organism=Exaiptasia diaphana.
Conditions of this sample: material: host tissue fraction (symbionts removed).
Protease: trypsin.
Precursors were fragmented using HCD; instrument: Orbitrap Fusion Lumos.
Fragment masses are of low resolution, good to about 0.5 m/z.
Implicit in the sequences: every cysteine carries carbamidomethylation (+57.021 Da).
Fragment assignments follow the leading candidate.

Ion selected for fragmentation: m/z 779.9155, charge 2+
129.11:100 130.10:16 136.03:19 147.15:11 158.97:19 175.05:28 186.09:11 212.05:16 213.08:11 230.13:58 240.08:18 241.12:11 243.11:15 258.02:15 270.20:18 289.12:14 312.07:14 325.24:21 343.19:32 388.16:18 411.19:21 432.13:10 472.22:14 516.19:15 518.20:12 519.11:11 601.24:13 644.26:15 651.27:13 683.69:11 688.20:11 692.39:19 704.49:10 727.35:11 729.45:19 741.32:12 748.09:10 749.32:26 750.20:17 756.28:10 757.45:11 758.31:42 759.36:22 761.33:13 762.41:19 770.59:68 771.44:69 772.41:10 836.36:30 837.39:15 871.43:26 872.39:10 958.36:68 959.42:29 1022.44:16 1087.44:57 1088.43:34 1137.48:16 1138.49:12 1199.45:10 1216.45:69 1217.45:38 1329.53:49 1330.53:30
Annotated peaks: 175.05 y1 +R; 289.12 y2 +N; 388.16 y3 +V; 516.19 y4 +Q; 644.26 y5 +Q; 758.31 y6 +N; 871.43 y7 +I; 958.36 y8 +S; 1087.44 y9 +E; 1216.45 y10 +E; 1329.53 y11 +L; 729.45 y12^2+ +K; 230.13 b2 +TK; 343.19 b3 +L; 472.22 b4 +E; 601.24 b5 +E; 688.20 b6 +S; 741.32 y6-17; 1199.45 y10-17; 212.05 b2-18; 325.24 b3-18; 770.59 prec-18^2+; 759.36 y6 iso1; 872.39 y7 iso1; 959.42 y8 iso1; 1088.43 y9 iso1; 1217.45 y10 iso1; 1330.53 y11 iso1
Top hit: TKLEESINQQVNR
Chance of being right: 99%
Formula: C64H111N21O24 | Calculated monoisotopic mass: 1557.8111 Da | Cleavages seen: 12 of 12 | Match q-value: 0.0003 | Protein: Ferritin (A0A913XQE5) | Protein positions: 64-76 | Taxon: Exaiptasia diaphana | Measured neutral mass: 1557.816 Da